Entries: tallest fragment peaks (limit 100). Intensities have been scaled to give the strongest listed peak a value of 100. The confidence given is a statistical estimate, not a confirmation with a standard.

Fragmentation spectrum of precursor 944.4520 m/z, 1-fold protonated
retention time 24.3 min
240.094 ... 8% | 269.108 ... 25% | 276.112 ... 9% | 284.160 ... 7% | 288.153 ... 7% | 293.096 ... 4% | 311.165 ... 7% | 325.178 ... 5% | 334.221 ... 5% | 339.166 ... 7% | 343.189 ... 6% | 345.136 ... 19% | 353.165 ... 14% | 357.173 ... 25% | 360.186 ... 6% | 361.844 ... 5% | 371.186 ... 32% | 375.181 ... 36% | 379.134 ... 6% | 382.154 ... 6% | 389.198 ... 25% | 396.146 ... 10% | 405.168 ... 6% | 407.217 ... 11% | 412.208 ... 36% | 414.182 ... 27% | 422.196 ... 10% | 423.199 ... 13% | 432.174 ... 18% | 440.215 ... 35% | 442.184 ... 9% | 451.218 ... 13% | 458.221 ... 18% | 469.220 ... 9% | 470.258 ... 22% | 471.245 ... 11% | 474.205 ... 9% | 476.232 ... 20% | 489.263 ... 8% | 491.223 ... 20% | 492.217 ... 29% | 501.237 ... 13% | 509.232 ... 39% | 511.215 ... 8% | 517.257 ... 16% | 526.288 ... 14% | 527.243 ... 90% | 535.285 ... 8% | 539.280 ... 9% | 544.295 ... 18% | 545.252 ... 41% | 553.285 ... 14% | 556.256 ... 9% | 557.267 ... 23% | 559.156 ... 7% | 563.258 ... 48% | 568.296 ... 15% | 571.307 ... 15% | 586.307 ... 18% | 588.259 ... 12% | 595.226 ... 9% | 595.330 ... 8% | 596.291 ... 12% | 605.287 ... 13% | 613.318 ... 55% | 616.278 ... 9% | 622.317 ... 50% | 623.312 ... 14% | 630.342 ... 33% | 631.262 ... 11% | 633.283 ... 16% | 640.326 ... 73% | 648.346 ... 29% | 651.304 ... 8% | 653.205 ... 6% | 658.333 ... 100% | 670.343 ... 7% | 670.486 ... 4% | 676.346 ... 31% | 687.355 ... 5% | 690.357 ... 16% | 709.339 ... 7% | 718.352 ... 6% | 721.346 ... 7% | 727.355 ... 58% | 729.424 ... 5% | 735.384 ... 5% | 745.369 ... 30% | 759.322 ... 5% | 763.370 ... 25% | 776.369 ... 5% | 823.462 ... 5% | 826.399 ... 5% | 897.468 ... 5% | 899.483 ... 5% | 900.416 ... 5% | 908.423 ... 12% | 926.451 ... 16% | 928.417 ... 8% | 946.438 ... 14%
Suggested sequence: STSISSLSY (very high)
Modified residues: none | Error: -5.4 ppm | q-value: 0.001 | Protein: PHD finger protein 11 (PHF11, Q9UIL8) | Protein positions: 323-331 | Protein's organism: Homo sapiens | Measured neutral mass: 943.445 Da
Fragment assignments: y2+ 269.108; b3+ 276.112; internal-SIS 288.153; b4-H2O+ 371.186; internal-SISS 375.181; b4+ 389.198; y4-H2O+ 451.218; b5-H2O+ 458.221; y4+ 469.220; b5+ 476.232; b6-H2O+ 545.252; y5+ 556.256; b6+ 563.258; a7+ 648.346; b7-H2O+ 658.333; b7+ 676.346; a8+ 735.384; b8-H2O+ 745.369; b8+ 763.370; precursor-H2O+ 926.451

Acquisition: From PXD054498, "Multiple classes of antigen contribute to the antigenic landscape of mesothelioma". The origin of the sample is Homo sapiens. Recorded for this sample: material: pleural effusion cells; clinical group: epithelioid malignant pleural mesothelioma; extract: HLA class I peptides (W6/32 immunoprecipitation). The workflow contained no protease digestion step. Mass spectrometer: Bruker Daltonics timsTOF series.